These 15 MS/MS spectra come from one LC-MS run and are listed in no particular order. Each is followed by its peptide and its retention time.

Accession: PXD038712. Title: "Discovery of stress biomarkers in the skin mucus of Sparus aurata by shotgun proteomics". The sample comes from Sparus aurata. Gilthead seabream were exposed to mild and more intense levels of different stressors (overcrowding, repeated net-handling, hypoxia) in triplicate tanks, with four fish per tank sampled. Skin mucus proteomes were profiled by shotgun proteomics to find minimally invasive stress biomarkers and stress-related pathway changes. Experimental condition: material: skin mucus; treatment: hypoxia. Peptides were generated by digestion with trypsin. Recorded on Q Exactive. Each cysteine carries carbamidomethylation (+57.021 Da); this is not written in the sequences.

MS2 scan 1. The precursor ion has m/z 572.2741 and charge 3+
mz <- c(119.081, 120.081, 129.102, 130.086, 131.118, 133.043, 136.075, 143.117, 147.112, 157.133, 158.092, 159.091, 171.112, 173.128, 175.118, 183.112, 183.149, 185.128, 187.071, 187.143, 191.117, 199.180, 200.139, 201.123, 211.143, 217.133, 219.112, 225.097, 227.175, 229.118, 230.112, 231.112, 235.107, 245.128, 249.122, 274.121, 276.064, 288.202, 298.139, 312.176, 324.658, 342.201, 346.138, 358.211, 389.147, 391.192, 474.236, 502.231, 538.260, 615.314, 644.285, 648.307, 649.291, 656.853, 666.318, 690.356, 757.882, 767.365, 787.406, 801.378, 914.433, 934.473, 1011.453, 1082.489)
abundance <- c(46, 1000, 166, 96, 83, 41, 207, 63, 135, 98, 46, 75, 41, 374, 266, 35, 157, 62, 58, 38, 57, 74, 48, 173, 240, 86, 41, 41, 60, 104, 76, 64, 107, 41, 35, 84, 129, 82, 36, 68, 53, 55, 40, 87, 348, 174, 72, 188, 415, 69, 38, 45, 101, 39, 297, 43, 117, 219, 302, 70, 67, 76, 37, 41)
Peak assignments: 120.08: F immonium, 133.04: C(cam) immonium, 157.13: internal LA-CO, 158.09: y(1)-NH3, 175.12: y(1), 185.13: internal LA, 187.07: internal AD, 199.18: internal LL-CO, 201.12: internal DL-CO, 227.18: internal LL, 229.12: internal DL, 230.11: internal TQ, 231.11: internal FT-H2O, 235.11: internal FS, 249.12: internal FT, 274.12: b(2), 276.06: internal CD, 324.66: y(5)-H2O^2, 342.20: internal DLL, 389.15: b(3), 391.19: y(3), 474.24: a(4), 502.23: b(4), 538.26: y(4), 615.31: b(5), 648.31: y(5)-H2O, 649.29: y(5)-NH3, 666.32: y(5), 767.37: y(6), 801.38: b(7), 914.43: y(7), 1011.45: y(8)-H2O, 1082.49: y(9)-H2O
Call: ICDLLADFTQFSER (confident, 99%)
Retention time: 144.6 min

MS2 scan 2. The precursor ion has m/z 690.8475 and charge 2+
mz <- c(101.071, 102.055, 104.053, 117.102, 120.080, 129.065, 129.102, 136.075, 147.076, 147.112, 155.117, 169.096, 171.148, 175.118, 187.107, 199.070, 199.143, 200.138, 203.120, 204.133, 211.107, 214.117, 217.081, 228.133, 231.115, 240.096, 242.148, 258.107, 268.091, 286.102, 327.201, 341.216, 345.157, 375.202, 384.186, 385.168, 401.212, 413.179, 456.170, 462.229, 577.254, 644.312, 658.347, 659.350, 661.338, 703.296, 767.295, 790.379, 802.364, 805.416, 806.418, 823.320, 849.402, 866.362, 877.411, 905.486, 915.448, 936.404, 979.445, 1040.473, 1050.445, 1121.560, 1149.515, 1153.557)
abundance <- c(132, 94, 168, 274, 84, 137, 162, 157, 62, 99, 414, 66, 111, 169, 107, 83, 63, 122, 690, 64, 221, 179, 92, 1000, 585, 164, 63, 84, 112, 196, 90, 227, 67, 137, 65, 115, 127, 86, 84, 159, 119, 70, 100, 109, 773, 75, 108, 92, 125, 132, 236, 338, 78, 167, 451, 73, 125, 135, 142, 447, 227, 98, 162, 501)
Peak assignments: 101.07: Q immonium, 102.06: E immonium, 120.08: F immonium, 136.08: Y immonium, 175.12: y(1), 200.14: a(2), 211.11: b(2)-NH3, 228.13: b(2), 341.22: b(3), 644.31: y(6)-NH3, 661.34: y(6), 790.38: y(7), 877.41: y(8), 1040.47: y(9), 1153.56: y(10)
Call: VQLYSEPGFQGR (confident, 99%)
Probably co-isolated: VMVNLMDDSGNGK, 2+, precursor 690.32. Ions: 147.11: y(1), 204.13: y(2), 231.12: b(2), 462.23: y(5), 577.25: y(6), 823.32: y(8), 936.40: y(9), 1050.45: y(10), 1149.52: y(11)
Retention time: 67.5 min

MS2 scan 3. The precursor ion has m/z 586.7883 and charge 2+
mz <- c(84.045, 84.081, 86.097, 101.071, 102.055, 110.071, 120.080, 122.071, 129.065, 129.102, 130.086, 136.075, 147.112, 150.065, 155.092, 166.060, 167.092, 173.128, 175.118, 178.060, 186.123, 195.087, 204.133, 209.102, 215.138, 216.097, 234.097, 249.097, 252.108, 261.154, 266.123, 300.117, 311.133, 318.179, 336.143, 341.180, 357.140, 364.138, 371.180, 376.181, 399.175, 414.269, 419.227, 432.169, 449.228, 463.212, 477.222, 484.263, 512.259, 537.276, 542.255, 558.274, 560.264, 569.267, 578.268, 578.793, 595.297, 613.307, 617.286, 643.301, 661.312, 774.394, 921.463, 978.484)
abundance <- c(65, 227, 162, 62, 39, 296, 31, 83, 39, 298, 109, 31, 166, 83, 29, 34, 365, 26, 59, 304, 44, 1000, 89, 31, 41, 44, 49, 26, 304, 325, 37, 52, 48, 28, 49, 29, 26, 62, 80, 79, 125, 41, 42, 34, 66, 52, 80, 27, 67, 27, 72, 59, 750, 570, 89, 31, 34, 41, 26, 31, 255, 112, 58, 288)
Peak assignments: 84.08: K-NH3 immonium, 86.10: L/I immonium, 110.07: H immonium, 120.08: F immonium, 129.10: y(1)-H2O, 130.09: y(1)-NH3, 147.11: y(1), 167.09: a(2), 186.12: y(2)-H2O, 195.09: b(2), 204.13: y(2), 215.14: internal IT, 234.10: b(3)-H2O, 252.11: b(3), 261.15: y(3), 300.12: internal PSD, 318.18: internal GFI, 357.14: internal PSDG, 371.18: a(4), 376.18: y(4), 399.18: b(4), 419.23: internal GFIT, 463.21: y(5), 484.26: a(5), 512.26: b(5), 542.26: y(6)-H2O, 558.27: y(11)^2, 560.26: y(6), 578.27: parent-NH3^2, 595.30: b(6)-H2O, 613.31: b(6), 643.30: y(7)-H2O, 661.31: y(7), 774.39: y(8), 921.46: y(9), 978.48: y(10)
Call: GHGFITPSDGGK (confident, 99%)
Retention time: 26.5 min

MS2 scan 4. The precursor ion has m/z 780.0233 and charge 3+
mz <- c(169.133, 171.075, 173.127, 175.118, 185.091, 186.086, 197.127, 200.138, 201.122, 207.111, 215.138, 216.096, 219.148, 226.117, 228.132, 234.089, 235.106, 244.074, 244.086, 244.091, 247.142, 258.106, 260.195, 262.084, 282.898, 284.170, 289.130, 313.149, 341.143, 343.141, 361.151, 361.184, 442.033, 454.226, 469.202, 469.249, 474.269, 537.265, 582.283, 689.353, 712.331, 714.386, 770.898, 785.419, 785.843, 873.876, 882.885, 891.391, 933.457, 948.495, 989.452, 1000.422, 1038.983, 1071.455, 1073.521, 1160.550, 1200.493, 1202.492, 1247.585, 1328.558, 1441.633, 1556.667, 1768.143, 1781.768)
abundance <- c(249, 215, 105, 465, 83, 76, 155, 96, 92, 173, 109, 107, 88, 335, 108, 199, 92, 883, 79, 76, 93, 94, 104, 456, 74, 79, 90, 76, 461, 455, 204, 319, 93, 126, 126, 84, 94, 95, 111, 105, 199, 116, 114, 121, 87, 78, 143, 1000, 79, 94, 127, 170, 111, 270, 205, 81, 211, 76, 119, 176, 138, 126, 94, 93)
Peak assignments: 169.13: internal VP-CO, 173.13: internal TV-CO, 186.09: internal NA, 197.13: internal VP, 201.12: internal TV, 216.10: internal QD-CO, 226.12: internal PQ, 234.09: a(2), 244.07: b(2)-H2O, 244.09: internal QD, 258.11: internal QE, 262.08: b(2), 284.17: y(2), 341.14: internal PQD, 343.14: b(3)-H2O, 361.15: b(3), 454.23: internal PQDL, 469.25: y(4), 537.27: internal PVPQD, 582.28: internal PQDLQ, 712.33: y(6), 882.89: y(15)-NH3^2, 891.39: y(15)^2, 989.45: y(17)^2, 1000.42: y(8), 1038.98: y(18)^2, 1071.46: y(9), 1200.49: y(10), 1328.56: y(11), 1441.63: y(12), 1556.67: y(13), 1781.77: y(15)
Call: CTVPVPQDLQEACQNENAHK (confident, 99%)
Retention time: 60.9 min

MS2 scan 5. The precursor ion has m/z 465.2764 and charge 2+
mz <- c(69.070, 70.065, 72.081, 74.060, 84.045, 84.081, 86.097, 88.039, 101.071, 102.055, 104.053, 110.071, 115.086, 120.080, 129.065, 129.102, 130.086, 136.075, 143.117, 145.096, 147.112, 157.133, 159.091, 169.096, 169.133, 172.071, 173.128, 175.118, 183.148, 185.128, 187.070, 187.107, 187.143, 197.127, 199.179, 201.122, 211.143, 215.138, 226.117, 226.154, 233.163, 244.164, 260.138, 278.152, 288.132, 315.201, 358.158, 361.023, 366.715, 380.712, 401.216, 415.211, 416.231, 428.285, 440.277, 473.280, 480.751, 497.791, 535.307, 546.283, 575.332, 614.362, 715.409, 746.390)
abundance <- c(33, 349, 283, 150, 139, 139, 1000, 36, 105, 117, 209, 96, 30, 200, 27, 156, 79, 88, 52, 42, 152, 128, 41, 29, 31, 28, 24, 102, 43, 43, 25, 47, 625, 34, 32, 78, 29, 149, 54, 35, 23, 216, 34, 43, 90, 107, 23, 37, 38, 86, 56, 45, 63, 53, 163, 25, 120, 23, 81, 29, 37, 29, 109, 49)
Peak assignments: 70.07: P immonium, 74.06: a(1), 84.08: K-NH3 immonium, 86.10: L/I immonium, 129.10: y(1)-H2O, 130.09: y(1)-NH3, 147.11: y(1), 157.13: internal IA-CO, 159.09: W immonium, 169.10: internal AP, 185.13: internal IA, 187.14: a(2), 197.13: b(2)-H2O, 215.14: b(2), 226.15: y(2)-H2O, 244.16: y(2), 260.14: internal TW-CO, 288.13: internal TW, 315.20: y(3), 401.22: internal LTW, 428.29: y(4), 614.36: y(5), 715.41: y(6)
Call: TLTWIAPK (confident, 99%)
Retention time: 71.6 min

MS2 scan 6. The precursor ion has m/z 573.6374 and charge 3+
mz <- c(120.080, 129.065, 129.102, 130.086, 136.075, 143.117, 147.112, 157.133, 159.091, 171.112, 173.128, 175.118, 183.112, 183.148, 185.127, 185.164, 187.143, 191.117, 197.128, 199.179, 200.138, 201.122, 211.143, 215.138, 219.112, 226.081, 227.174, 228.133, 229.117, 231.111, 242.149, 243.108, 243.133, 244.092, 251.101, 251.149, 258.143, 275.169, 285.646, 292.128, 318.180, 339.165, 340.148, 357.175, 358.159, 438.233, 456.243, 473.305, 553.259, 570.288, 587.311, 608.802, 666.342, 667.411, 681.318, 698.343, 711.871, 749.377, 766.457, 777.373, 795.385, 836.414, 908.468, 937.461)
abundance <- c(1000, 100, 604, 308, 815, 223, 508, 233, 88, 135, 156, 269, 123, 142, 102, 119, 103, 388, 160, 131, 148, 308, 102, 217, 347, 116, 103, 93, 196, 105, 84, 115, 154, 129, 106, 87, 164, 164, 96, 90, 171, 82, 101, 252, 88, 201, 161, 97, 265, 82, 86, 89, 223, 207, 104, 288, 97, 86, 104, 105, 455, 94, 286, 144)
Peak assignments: 129.10: y(1)-H2O, 130.09: y(1)-NH3, 136.08: Y immonium, 147.11: y(1), 199.18: internal LL-CO, 200.14: internal QV-CO, 201.12: a(2), 215.14: internal LE-CO, 227.17: internal LL, 228.13: internal QV, 229.12: b(2), 242.15: internal QL, 243.11: internal NQ, 243.13: internal LE, 244.09: internal DQ, 258.14: y(2)-NH3, 275.17: y(2), 292.13: internal YQ, 339.17: b(3)-H2O, 340.15: b(3)-NH3, 357.18: b(3), 358.16: internal ELD, 438.23: y(3), 456.24: b(4), 553.26: y(4), 570.29: b(5), 666.34: y(5), 681.32: b(6)-NH3, 698.34: b(6), 777.37: y(6)-H2O, 795.39: y(6), 908.47: y(7)
Call: IDQVNQLLELDYQK (confident, 99%)
Retention time: 117.7 min

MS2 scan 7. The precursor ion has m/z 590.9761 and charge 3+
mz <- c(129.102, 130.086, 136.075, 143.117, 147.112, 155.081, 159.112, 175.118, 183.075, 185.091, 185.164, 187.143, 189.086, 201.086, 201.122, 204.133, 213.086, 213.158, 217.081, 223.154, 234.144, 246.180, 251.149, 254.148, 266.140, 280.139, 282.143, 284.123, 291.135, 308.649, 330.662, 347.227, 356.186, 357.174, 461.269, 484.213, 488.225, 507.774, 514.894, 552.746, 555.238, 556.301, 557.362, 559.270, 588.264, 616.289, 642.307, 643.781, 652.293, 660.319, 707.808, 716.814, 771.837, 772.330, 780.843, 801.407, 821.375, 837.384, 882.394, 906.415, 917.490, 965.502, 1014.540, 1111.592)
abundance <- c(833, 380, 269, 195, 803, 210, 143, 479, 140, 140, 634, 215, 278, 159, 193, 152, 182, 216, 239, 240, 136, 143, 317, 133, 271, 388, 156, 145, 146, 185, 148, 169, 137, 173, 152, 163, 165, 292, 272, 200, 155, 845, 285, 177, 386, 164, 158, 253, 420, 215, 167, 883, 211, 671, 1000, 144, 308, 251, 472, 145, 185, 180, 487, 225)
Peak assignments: 129.10: y(1)-H2O, 130.09: y(1)-NH3, 147.11: y(1), 223.15: a(2), 246.18: y(2), 251.15: b(2), 280.14: b(5)^2, 330.66: b(6)^2, 347.23: y(3), 507.77: y(10)^2, 555.24: internal PPGSSE, 556.30: y(11)^2, 557.36: y(5), 559.27: b(5), 642.31: b(6)-H2O, 660.32: b(6), 917.49: y(9), 1014.54: y(10), 1111.59: y(11)
Call: HLNGHTPPGSSEPITVK (confident, 99%)
Retention time: 36.5 min

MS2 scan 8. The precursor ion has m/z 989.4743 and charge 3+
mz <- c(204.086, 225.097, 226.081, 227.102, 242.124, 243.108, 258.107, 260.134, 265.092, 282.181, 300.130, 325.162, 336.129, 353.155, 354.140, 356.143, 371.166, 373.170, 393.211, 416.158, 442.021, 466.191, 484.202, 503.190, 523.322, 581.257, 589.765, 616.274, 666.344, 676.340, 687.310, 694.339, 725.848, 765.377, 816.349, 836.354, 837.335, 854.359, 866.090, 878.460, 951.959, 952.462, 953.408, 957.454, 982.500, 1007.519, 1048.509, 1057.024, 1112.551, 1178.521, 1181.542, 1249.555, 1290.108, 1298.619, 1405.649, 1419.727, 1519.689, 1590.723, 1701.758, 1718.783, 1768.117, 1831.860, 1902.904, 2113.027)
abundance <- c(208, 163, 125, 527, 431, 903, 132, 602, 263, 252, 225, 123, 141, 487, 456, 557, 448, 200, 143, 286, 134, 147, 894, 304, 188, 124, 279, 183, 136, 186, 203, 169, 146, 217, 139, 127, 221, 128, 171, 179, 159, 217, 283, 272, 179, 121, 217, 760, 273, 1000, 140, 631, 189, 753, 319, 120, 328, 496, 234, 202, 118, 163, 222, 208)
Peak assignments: 225.10: b(3)-H2O, 226.08: b(3)-NH3, 227.10: internal PE, 243.11: b(3), 258.11: internal EQ, 282.18: internal PIA, 300.13: internal NGQ, 353.16: b(4)-H2O, 354.14: b(4)-NH3, 356.14: internal PEE, 371.17: b(4), 416.16: y(3), 484.20: internal QPEE, 503.19: y(4), 523.32: internal PIALQ, 581.26: y(10)-NH3^2, 589.77: y(10)^2, 616.27: y(5), 676.34: internal PQHEAL, 687.31: y(6), 694.34: internal PEEQPI, 816.35: y(7), 836.35: b(8)-H2O, 837.34: b(8)-NH3, 854.36: b(8), 951.96: y(18)^2, 952.46: y(18)^2 isotope, 953.41: y(8), 1048.51: y(20)-NH3^2, 1057.02: y(20)^2, 1178.52: y(10), 1249.56: y(11), 1290.11: y(24)-NH3^2, 1298.62: y(24)^2, 1405.65: y(13), 1519.69: y(14), 1590.72: y(15), 1701.76: y(16)-NH3, 1718.78: y(16), 1831.86: y(17), 1902.90: y(18), 2113.03: y(20)
Call: ANGQPEEQPIALQANGVAPQHEALSHEM (confident, 98%)
Retention time: 87.8 min

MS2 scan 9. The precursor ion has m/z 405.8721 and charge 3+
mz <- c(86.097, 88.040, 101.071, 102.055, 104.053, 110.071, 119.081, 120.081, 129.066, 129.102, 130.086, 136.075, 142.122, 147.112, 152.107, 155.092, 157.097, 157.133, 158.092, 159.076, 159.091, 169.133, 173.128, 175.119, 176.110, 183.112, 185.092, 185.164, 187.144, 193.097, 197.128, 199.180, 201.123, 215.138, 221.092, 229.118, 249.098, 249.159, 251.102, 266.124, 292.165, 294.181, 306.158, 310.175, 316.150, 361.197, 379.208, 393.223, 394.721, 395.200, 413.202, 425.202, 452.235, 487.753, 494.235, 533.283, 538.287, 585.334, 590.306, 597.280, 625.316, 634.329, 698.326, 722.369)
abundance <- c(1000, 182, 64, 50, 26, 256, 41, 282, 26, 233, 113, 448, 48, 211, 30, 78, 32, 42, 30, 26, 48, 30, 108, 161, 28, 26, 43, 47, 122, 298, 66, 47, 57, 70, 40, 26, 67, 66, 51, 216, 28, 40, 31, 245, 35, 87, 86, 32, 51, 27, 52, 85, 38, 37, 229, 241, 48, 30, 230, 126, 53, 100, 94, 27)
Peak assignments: 86.10: L/I immonium, 88.04: D immonium, 101.07: Q immonium, 110.07: H immonium, 129.10: y(1)-H2O, 130.09: y(1)-NH3, 136.08: Y immonium, 147.11: y(1), 157.10: internal PS-CO, 173.13: internal SI-CO, 183.11: internal SI-H2O, 185.09: internal PS, 201.12: internal SI, 229.12: internal LD, 249.10: b(2)-NH3, 266.12: b(2), 292.17: y(2)-H2O, 310.18: y(2), 316.15: internal SID, 361.20: b(3)-H2O, 379.21: b(3), 413.20: internal LDPS, 425.20: y(3), 494.24: b(4), 538.29: y(4), 625.32: y(5), 722.37: y(6)
Call: HQLDPSIDYK (confident, 99%)
Retention time: 35.4 min

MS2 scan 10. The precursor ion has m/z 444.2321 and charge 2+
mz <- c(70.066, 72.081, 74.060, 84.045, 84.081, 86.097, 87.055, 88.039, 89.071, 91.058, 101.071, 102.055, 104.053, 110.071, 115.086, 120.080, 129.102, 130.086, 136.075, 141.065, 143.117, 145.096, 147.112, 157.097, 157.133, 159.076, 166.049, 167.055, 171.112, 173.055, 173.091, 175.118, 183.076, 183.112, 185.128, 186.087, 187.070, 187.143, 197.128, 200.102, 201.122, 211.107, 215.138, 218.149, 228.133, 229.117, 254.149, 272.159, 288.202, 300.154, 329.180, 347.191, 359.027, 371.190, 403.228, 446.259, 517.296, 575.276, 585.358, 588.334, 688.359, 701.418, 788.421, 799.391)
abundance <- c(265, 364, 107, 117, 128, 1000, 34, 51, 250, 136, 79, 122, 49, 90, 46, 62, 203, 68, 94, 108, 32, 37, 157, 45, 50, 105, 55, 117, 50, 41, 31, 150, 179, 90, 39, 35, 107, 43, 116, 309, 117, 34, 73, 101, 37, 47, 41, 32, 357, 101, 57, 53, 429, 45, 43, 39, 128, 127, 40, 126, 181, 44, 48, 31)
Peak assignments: 84.05: Q-NH3 immonium, 86.10: L/I immonium, 88.04: D immonium, 101.07: Q immonium, 175.12: y(1), 183.08: b(2)-NH3, 200.10: b(2), 288.20: y(2), 403.23: y(3), 575.28: y(5), 688.36: y(6), 799.39: y(7)-NH3
Call: AQLGDDIR (confident, 99%)
Retention time: 29.6 min

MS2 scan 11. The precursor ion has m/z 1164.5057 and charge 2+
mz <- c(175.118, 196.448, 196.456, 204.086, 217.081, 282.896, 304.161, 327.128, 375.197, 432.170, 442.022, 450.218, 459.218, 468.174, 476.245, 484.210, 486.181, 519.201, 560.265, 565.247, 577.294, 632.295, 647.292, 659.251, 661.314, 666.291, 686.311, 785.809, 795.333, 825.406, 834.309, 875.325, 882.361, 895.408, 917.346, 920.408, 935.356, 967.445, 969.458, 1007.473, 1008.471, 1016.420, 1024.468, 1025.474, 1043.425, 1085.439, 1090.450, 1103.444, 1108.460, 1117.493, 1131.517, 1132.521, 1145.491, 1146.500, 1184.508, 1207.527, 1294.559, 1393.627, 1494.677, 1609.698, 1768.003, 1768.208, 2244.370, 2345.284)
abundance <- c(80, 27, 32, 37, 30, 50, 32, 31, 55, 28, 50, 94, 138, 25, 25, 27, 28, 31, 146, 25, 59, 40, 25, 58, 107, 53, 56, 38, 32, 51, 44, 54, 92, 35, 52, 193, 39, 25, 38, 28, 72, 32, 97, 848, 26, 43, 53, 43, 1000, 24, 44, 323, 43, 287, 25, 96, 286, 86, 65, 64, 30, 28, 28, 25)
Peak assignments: 432.17: internal TSQD, 450.22: y(4), 486.18: b(5)-H2O, 565.25: y(5), 659.25: internal PESETD, 666.29: y(6), 795.33: y(7), 834.31: b(8), 882.36: y(8), 917.35: b(9)-H2O, 935.36: b(9), 1016.42: b(10)-H2O, 1090.45: y(10)-H2O, 1103.44: b(11)-H2O, 1108.46: y(10), 1207.53: y(11), 1294.56: y(12), 1393.63: y(13), 1494.68: y(14), 1609.70: y(15)
Call: ADESTSQDTVSVPESETDSESK (fairly confident, 90%)
Retention time: 42.3 min

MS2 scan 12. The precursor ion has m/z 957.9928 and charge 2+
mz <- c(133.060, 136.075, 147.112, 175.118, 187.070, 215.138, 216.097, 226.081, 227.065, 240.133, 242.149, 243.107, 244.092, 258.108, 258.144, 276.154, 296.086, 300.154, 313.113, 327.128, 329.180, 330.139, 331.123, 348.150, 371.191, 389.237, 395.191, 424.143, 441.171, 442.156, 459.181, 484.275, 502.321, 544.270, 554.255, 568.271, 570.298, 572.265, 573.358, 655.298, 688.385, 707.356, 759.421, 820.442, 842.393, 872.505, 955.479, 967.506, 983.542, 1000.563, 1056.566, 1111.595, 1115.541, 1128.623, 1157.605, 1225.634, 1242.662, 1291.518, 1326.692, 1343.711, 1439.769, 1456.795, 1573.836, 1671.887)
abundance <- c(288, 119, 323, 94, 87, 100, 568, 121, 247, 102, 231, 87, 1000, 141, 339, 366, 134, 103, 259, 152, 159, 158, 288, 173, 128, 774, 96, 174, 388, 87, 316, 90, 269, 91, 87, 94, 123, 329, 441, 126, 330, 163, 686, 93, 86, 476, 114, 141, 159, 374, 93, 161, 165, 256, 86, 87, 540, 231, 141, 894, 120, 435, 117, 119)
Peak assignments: 147.11: y(1), 187.07: internal AD, 215.14: internal LT, 216.10: a(2), 226.08: b(2)-H2O, 227.07: b(2)-NH3, 242.15: internal QL, 243.11: internal NQ, 244.09: b(2), 258.11: internal ADA, 258.14: y(2)-H2O, 276.15: y(2), 300.15: internal LAD, 313.11: b(3)-H2O, 329.18: internal SQL, 331.12: b(3), 371.19: internal LADA, 389.24: y(3), 441.17: b(4)-H2O, 442.16: b(4)-NH3, 459.18: b(4), 502.32: y(4), 544.27: a(5), 554.26: b(5)-H2O, 572.27: b(5), 573.36: y(5), 655.30: b(6)-H2O, 688.39: y(6), 759.42: y(7), 872.51: y(8), 983.54: y(9)-NH3, 1000.56: y(9), 1111.60: y(10)-NH3, 1128.62: y(10), 1225.63: y(11)-NH3, 1242.66: y(11), 1326.69: y(12)-NH3, 1343.71: y(12), 1439.77: y(13)-NH3, 1456.80: y(13), 1671.89: y(15)
Call: DQSQLTNQQLADAIIEK (confident, 99%)
Retention time: 105.3 min

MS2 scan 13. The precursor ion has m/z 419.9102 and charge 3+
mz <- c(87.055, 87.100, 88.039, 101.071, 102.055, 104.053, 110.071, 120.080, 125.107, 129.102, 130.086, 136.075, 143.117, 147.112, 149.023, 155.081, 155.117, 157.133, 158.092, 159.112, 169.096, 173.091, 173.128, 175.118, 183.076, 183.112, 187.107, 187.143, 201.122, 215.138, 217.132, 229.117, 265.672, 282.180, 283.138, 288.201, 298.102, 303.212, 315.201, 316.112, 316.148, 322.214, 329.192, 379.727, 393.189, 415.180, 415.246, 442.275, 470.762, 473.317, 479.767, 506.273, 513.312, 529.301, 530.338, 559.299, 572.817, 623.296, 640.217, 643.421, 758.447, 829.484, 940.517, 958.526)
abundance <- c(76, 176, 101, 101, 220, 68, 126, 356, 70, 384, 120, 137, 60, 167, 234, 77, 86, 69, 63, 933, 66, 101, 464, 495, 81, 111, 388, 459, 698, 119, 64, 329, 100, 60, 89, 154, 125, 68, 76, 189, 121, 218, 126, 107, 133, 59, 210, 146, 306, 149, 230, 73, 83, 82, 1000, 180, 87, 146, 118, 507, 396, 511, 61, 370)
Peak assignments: 88.04: D immonium, 102.06: E immonium, 158.09: y(1)-NH3, 159.11: internal SV-CO, 169.10: internal SV-H2O, 173.13: a(2), 175.12: y(1), 183.11: b(2)-H2O, 187.11: internal SV, 201.12: b(2), 229.12: internal VE, 265.67: y(5)^2, 282.18: b(3)-H2O, 298.10: internal EAD-H2O, 303.21: y(2), 316.11: internal EAD, 316.15: internal SVE, 322.21: y(6)^2, 379.73: y(7)^2, 415.18: internal VEAD, 415.25: y(8)^2, 470.76: y(9)-H2O^2, 473.32: y(4), 479.77: y(9)^2, 513.31: y(5)-NH3, 529.30: y(10)^2, 530.34: y(5), 572.82: y(11)^2, 643.42: y(6), 758.45: y(7), 829.48: y(8), 940.52: y(9)-H2O, 958.53: y(9)
Call: LSVEADIGGLKR (confident, 99%)
Retention time: 61.2 min

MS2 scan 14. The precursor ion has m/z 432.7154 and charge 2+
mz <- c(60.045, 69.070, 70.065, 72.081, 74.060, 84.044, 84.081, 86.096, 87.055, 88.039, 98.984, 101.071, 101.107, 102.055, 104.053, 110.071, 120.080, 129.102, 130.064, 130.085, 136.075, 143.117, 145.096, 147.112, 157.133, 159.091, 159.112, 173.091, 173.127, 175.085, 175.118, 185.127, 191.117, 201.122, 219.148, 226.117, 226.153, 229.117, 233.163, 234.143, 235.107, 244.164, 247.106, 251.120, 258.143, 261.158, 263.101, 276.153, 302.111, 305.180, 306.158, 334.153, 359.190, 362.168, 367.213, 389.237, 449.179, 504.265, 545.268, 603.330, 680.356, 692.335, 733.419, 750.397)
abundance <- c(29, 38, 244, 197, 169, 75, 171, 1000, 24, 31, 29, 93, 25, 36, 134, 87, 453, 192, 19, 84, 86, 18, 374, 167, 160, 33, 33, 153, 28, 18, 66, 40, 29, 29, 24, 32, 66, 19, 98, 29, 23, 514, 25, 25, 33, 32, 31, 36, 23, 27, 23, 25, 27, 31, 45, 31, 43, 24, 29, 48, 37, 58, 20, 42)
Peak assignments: 70.07: P immonium, 74.06: a(1), 84.08: K-NH3 immonium, 88.04: D immonium, 101.11: K immonium, 120.08: F immonium, 129.10: y(1)-H2O, 130.09: y(1)-NH3, 145.10: a(2), 147.11: y(1), 159.09: W immonium, 173.09: b(2), 226.15: y(2)-H2O, 244.16: y(2), 359.19: y(3), 449.18: internal FWD, 545.27: y(4), 692.34: y(5)
Call: TAFWDPK (confident, 99%)
Retention time: 65.2 min

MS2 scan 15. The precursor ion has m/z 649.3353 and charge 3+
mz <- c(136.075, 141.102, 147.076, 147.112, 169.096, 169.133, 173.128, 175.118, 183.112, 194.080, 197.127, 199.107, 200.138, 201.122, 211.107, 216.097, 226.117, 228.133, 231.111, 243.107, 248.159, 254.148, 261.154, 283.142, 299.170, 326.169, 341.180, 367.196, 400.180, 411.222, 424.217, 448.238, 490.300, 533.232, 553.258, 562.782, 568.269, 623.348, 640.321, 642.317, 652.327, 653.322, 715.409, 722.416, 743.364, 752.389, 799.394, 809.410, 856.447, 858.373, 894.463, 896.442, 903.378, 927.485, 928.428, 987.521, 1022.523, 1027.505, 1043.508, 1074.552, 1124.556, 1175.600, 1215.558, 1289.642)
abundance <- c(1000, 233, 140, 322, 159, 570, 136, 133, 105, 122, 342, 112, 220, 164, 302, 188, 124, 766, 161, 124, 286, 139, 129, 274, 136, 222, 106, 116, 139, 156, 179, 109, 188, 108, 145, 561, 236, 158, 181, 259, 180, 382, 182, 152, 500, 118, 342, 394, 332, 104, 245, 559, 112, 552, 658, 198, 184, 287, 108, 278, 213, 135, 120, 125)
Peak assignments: 147.11: y(1), 200.14: a(2), 211.11: b(2)-NH3, 228.13: b(2), 248.16: y(2), 299.17: b(3), 448.24: y(4), 568.27: y(5)-NH3, 640.32: b(7)-NH3, 642.32: y(6), 743.36: y(7), 856.45: y(8), 927.49: y(9), 1074.55: y(10), 1175.60: y(11), 1289.64: y(12)
Call: VQASLSANTFAITGHAETK (confident, 99%)
Retention time: 72.1 min